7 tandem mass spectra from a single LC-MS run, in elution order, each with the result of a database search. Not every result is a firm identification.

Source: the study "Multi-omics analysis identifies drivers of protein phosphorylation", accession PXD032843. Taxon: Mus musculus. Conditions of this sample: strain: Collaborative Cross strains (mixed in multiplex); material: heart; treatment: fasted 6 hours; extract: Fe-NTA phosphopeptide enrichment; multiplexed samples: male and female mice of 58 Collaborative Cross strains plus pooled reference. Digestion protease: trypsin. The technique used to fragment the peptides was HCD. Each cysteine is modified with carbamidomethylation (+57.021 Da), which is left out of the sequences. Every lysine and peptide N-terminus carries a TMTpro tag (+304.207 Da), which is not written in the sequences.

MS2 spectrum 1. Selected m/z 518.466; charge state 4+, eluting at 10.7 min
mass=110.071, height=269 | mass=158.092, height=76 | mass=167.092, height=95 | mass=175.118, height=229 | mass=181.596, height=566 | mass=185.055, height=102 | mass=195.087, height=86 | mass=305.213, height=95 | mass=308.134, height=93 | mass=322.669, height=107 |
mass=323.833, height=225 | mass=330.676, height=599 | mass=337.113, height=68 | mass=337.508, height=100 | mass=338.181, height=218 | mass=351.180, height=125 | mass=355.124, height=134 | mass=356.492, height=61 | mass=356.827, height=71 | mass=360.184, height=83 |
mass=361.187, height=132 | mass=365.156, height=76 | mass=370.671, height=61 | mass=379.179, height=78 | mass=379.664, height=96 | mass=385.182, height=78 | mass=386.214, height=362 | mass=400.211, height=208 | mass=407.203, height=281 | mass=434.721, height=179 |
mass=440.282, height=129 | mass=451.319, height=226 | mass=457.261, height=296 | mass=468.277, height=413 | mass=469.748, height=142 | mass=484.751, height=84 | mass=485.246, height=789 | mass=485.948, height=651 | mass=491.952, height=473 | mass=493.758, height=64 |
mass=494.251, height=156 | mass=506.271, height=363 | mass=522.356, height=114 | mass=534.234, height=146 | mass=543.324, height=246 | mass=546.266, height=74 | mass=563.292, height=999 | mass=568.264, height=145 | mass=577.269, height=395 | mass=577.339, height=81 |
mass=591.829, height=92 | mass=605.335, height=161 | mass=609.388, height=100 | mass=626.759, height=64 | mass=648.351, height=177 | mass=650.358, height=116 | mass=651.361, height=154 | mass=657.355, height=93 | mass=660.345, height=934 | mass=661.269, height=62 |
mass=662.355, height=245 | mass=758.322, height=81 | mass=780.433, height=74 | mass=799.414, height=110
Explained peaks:
y1	175.118
y2	338.181
b1	468.277
b2	605.335
b3	662.355
b4	799.414
b4++	400.211
y1-NH3	158.092
y3-H3PO4	407.203
b5-H3PO4++	434.721
a1	440.282
a2	577.339
immonium H	110.071
tag ion	305.213
First choice: YHGHS(ph)MSDPGIS(ph)YR
Match probability: 75%
Other possibilities: YHGHS(ph)MS(ph)DPGISYR (prob. 15%); YHGHSMS(ph)DPGIS(ph)YR (prob. 5%)
The fragments leave the site open.
Measured neutral mass: 2069.835 Da

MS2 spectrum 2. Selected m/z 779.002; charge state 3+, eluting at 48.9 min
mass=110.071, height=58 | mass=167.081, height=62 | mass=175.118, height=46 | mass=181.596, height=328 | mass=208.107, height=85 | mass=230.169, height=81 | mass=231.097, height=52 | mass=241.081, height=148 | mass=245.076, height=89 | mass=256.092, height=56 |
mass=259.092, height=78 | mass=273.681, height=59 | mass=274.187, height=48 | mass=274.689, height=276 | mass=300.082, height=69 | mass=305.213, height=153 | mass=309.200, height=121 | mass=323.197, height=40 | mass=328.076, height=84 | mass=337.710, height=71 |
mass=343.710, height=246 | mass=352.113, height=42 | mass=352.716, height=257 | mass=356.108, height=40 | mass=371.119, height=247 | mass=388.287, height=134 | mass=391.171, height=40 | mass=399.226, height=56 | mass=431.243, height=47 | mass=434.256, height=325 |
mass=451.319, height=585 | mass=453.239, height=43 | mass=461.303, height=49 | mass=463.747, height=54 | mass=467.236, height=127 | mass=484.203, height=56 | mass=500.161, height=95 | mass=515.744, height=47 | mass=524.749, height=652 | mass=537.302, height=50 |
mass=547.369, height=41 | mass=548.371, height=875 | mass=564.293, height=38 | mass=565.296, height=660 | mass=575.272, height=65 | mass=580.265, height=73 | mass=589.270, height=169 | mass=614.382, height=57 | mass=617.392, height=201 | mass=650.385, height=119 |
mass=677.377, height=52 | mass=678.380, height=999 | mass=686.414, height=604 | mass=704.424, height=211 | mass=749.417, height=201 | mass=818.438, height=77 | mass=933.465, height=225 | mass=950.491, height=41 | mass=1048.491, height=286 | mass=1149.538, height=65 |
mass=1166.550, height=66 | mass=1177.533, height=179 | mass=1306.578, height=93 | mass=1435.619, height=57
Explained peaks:
y1	451.319
y2	548.371
y2++	274.689
b1	434.256
b2	565.296
b3	678.380
b4	749.417
y3-H3PO4	617.392
y3-H3PO4++	309.200
y4-H3PO4	704.424
y4-H3PO4++	352.716
b5-H3PO4	818.438
b6-H3PO4	933.465
b7-H3PO4	1048.491
b8-H3PO4	1177.533
b9-H3PO4	1306.578
b10-H3PO4	1435.619
a2	537.302
a3	650.385
internal-EE-CO	231.097
internal-EE-H2O	241.081
internal-DE	245.076
internal-EE	259.092
tag ion	305.213
First choice: EMLAS(ph)DDEEESS(ph)PK
Match probability: 99%
Molecular formula: C78[13C]14H151N17[15N]4O42P2S; Calculated monoisotopic mass: 2333.9873 Da; Backbone bonds with an ion: 6 of 13; Measured neutral mass: 2333.984 Da

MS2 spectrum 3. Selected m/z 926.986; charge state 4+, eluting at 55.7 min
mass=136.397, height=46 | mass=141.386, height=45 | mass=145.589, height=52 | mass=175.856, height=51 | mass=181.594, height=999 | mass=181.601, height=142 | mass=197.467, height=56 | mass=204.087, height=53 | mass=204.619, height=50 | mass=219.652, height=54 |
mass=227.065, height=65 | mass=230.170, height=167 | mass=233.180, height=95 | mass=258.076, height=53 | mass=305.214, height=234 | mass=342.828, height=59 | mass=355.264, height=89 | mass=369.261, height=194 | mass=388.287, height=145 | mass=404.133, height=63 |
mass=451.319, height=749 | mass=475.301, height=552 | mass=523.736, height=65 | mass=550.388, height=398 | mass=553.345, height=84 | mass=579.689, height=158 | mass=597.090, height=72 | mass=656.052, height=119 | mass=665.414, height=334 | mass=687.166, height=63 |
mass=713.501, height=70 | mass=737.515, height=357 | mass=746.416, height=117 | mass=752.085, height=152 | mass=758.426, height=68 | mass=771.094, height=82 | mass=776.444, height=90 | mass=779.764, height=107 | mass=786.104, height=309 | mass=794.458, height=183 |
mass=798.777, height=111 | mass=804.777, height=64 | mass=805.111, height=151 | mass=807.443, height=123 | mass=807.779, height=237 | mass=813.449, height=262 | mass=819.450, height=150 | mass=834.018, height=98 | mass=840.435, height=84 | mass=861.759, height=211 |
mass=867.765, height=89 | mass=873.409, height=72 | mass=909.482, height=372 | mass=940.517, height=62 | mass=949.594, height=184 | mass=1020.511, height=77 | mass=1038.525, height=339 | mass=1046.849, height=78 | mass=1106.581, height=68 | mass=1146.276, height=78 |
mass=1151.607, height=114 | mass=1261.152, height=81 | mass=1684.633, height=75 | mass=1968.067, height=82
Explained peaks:
y1	451.319
y2	550.388
y3	665.414
y4	794.458
y5	909.482
y6	1038.525
y7	1151.607
b1	737.515
b1++	369.261
b3	949.594
b3++	475.301
b5++	553.345
b7++	834.018
y4-H2O	776.444
y6-H2O	1020.511
tag ion	305.214
First choice: KPDGVKESTES(ph)SNTTIEDEDVK
Match probability: 25%
Other possibilities: KPDGVKESTESS(ph)NTTIEDEDVK (prob. 25%); KPDGVKES(ph)TESSNTTIEDEDVK (prob. 20%); KPDGVKEST(ph)ESSNTTIEDEDVK (prob. 10%)
The fragments leave the site open.
Measured neutral mass: 3703.915 Da

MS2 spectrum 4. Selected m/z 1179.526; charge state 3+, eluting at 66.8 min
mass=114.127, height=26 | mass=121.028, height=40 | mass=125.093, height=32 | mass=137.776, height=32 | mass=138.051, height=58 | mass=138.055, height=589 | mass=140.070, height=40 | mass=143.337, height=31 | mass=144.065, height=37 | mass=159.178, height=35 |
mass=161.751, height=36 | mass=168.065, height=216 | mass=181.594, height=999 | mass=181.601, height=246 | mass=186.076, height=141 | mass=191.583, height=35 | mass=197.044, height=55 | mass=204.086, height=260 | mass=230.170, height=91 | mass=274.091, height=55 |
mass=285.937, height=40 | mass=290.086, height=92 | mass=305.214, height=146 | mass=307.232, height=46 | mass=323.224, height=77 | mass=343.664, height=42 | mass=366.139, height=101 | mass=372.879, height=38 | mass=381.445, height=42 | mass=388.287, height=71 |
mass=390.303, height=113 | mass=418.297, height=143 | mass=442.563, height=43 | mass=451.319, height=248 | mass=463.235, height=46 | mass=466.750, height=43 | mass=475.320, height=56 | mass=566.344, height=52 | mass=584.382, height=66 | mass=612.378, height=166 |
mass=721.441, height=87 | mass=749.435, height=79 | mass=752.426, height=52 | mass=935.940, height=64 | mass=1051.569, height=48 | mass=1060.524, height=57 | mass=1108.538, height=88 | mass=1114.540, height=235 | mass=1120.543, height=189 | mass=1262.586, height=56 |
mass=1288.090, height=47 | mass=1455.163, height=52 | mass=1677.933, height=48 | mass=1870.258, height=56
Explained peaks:
y1	451.319
y2	566.344
y3	752.426
b1	418.297
b2	475.320
b3	612.378
b4	749.435
a1	390.303
a3	584.382
a4	721.441
tag ion	305.214
First choice: IGHHS(ph)TS(ph)DDSSAYRSVDEVNYWDK
Match probability: 5%
Other possibilities: IGHHS(ph)TSDDSSAYRS(ph)VDEVNYWDK (prob. 5%); IGHHSTS(ph)DDSSAYRS(ph)VDEVNYWDK (prob. 5%); IGHHS(ph)TSDDS(ph)SAYRSVDEVNYWDK (prob. 5%)
The fragments leave the site open.
Measured neutral mass: 3535.556 Da

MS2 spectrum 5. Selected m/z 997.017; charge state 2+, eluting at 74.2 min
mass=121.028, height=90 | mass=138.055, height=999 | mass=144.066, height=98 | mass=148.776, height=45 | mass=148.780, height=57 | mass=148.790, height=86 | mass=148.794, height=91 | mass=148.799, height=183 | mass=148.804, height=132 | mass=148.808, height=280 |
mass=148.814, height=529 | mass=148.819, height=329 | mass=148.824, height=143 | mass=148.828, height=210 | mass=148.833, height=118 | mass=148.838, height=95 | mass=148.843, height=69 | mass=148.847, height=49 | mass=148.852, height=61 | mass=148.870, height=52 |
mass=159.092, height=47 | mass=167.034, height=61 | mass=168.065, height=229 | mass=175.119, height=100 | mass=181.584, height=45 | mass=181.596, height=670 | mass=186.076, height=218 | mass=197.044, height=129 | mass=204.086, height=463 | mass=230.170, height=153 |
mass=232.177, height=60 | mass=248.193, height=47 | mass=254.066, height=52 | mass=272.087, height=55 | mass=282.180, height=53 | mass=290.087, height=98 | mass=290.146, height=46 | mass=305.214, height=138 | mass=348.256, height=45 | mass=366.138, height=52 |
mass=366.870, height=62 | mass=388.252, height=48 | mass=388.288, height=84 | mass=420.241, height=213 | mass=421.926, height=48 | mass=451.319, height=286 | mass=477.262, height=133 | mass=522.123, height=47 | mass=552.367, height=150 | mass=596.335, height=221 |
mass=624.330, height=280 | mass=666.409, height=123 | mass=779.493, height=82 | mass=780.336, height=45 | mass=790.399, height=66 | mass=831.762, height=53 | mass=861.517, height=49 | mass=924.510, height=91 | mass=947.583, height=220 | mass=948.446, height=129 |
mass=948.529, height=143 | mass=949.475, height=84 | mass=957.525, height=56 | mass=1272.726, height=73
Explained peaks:
y1	451.319
y2	552.367
y3	666.409
y4	779.493
y6	947.583
b1	420.241
b2	477.262
b3	624.330
b5-H2O	790.399
a3	596.335
tag ion	305.214
First choice: DGFPSGT(ph)PALNTK
Match probability: 50%
Other possibilities: DGFPS(ph)GTPALNTK (prob. 45%)
The fragments leave the site open.
Measured neutral mass: 1992.019 Da

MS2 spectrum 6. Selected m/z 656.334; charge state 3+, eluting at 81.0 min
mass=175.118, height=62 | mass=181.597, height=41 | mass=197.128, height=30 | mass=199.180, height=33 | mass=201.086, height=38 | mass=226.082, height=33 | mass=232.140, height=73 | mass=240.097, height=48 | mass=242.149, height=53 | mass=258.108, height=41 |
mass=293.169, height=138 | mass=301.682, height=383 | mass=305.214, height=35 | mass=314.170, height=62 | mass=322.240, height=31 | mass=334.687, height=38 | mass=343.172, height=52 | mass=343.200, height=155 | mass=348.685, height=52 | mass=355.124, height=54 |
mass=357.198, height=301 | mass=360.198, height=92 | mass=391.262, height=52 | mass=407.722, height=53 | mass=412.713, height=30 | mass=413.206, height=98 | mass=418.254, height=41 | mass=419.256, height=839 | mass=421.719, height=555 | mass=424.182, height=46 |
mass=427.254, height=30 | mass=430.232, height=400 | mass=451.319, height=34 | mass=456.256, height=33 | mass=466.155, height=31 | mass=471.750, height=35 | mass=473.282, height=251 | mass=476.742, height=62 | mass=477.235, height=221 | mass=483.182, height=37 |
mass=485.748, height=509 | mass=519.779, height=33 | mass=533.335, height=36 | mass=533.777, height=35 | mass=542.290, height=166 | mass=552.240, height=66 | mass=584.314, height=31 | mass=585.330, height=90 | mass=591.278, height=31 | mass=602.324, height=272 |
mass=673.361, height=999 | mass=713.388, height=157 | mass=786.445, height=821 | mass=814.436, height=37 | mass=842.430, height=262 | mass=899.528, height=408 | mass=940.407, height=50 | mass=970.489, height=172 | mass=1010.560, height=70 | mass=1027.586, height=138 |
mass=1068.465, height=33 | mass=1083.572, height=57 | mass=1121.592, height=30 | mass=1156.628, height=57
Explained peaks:
y1	175.118
y2	232.140
y3	360.198
y4	473.282
y5	602.324
y6	673.361
y7	786.445
y8	899.528
y9	1027.586
y10	1156.628
b1	419.256
b5	940.407
b6	1068.465
y3-NH3	343.172
y4-NH3	456.256
y5-H2O	584.314
y9-NH3	1010.560
b3-H3PO4	585.330
b4-H3PO4	713.388
b5-H3PO4	842.430
b6-H3PO4	970.489
b7-H3PO4	1083.572
a1	391.262
internal-AE	201.086
internal-QE-H2O	240.097
internal-QL	242.149
internal-QE	258.108
internal-IAE	314.170
internal-LIAE	427.254
tag ion	305.214
First choice: NPS(ph)QEQLIAELQGR
Match probability: 99%
Molecular formula: C74[13C]7H137N22[15N]2O30P; Calculated monoisotopic mass: 1965.9846 Da; Backbone bonds with an ion: 11 of 13; Measured neutral mass: 1965.980 Da

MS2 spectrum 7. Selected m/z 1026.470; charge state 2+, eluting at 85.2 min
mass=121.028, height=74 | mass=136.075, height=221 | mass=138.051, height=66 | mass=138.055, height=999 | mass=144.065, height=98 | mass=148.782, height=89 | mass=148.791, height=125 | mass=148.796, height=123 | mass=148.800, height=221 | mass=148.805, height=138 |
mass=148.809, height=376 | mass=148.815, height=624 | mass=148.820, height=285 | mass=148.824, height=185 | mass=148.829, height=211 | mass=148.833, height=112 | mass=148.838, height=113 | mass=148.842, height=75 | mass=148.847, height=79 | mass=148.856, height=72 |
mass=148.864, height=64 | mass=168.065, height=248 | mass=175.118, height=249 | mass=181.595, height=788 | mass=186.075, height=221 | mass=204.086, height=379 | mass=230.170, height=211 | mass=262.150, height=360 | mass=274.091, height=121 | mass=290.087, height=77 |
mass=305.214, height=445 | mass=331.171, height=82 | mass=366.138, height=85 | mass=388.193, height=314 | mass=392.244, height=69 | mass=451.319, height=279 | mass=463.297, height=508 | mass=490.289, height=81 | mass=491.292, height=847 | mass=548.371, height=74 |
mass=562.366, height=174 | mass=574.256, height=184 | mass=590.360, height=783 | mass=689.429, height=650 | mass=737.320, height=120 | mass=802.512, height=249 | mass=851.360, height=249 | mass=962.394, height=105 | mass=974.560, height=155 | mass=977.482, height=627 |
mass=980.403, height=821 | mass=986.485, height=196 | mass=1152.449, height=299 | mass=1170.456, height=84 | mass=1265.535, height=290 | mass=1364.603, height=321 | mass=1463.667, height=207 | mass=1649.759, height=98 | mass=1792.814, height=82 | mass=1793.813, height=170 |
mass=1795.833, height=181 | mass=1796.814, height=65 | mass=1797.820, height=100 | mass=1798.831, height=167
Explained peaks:
y1	175.118
y2	262.150
b1	491.292
b2	590.360
b3	689.429
b4	802.512
b6	974.560
y3-H3PO4	331.171
y4-H3PO4	388.193
y6-H3PO4	574.256
y7-H3PO4	737.320
y8-H3PO4	851.360
y9-H3PO4	980.403
y11-H3PO4	1152.449
y12-H3PO4	1265.535
y13-H3PO4	1364.603
y14-H3PO4	1463.667
a1	463.297
a2	562.366
precursor-H3PO4++	977.482
immonium Y	136.075
tag ion	305.214
First choice: WVVIGDENYGEGS(ph)SR
Match probability: 95%
Molecular formula: C80[13C]7H132N21[15N]2O32P; Calculated monoisotopic mass: 2050.9322 Da; Backbone bonds with an ion: 7 of 14; Measured neutral mass: 2050.925 Da